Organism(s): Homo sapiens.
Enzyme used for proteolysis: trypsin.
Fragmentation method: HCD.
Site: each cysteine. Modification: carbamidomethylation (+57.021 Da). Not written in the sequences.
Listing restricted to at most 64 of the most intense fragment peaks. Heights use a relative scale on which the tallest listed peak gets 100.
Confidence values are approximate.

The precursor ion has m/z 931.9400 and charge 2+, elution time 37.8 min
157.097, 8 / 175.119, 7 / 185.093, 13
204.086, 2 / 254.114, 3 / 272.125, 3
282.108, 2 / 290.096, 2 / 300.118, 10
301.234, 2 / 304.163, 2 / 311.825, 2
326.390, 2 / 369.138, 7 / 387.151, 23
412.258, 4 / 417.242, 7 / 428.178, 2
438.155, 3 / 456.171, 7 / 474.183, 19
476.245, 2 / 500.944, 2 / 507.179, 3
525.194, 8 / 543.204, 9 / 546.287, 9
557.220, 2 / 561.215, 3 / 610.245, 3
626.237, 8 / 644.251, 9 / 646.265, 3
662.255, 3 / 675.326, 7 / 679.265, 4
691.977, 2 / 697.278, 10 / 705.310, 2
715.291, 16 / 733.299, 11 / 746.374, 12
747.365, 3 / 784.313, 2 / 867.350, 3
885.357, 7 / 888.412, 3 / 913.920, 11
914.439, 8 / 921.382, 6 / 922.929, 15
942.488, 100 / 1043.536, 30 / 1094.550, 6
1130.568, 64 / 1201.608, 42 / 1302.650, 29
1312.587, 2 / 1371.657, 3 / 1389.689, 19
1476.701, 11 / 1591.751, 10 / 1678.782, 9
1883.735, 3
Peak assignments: y(8) 942.488, y(10) 1130.568, y(11) 1201.608, y(9) 1043.536, y(12) 1302.650, b(4) 387.151, y(13) 1389.689, b(5) 474.183, b(8)-H2O 715.291, precursor-H2O²⁺ 922.929, b(2) 185.093, y(6) 746.374, y(14) 1476.701, b(8) 733.299, int. PSD 300.118, y(15) 1591.751, y(16) 1678.782, b(7)-H2O 644.251, b(6)-H2O 543.204, y(4) 546.287, a(2) 157.097, y(3) 417.242, y(5) 675.326, b(4)-H2O 369.138, y(1) 175.119, b(5)-H2O 456.171, b(10) 921.382, y(17)²⁺ 888.412, y(13)-H2O 1371.657, b(3) 272.125, b(3)-H2O 254.114, b(6) 561.215, b(7) 662.255, y(2) 304.163, int. PSD-H2O 282.108, int. SDS 290.096
Peptide candidates: {"SPSDSSTASTPVAEQ(+0.98)IER": "90%"}
Molecular formula: C75H123N21O34
Mass error: +6.1 ppm
Precursor neutral mass: 1861.865 Da